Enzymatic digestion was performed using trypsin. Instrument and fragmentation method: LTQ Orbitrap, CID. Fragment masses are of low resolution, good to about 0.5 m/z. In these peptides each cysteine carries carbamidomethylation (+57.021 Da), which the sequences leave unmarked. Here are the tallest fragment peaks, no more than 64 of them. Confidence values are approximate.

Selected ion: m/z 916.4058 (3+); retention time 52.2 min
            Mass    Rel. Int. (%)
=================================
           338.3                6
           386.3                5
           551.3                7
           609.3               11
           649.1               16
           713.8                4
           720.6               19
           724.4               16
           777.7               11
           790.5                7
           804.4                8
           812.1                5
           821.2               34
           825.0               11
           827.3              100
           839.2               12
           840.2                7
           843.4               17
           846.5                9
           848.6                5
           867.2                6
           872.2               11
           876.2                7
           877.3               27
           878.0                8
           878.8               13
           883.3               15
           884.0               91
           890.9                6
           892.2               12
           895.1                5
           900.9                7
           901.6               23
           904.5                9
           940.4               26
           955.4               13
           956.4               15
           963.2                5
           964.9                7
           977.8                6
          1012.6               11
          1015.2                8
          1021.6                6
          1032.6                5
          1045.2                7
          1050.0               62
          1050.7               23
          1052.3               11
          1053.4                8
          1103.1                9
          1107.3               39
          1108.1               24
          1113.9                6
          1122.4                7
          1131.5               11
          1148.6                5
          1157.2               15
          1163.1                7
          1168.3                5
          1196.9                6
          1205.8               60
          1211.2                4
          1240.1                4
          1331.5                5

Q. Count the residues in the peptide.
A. The peptide is 24 residues long.

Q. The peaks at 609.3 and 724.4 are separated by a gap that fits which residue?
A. The gap equals 115.1 and corresponds to aspartate (D), which has a residue mass of 115.0.

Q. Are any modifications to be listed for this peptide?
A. Yes. Modification(s): phosphorylation on S3.

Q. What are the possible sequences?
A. LGS(+79.97)PVDGLQDMDRDDLTDDSVFTR
Est. probability: 99%
Lower-ranked matches: none in contention

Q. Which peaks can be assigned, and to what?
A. 551.3: b6-H3PO4 | 609.3: y5 | 649.1: b6 | 720.6: y12++ | 724.4: y6 | 777.7: y13++ | 790.5: b14++ | 804.4: y21+++ | 821.2: y7-H2O | 827.3: y22-H3PO4+++ | 839.2: y7 | 840.2: y7 isotope | 843.4: y14++ | 878.8: y23+++ | 884.0: precursor-H3PO4+++ | 900.9: y15++ | 904.5: b16++ | 940.4: y8 | 955.4: b17++ | 964.9: y16++ | 1012.6: b18++ or y17-H2O++ | 1050.0: y18++ | 1107.3: y19++ | 1157.2: y20++ | 1163.1: b21++ | 1168.3: y10 | 1205.8: y21++ | 1240.1: y22-H3PO4++

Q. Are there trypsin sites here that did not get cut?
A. The number of missed sites is 1: after R13.

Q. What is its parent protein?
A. Zinc finger protein 318 (Znf318, Q99PP2), residues 203 to 226.

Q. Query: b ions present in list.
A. b6, b14, b16, b17 and b21.

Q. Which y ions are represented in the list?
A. y5, y6, y7, y8, y10, y12, y13, y14, y15, y16, y18, y19, y20, y21 and y23.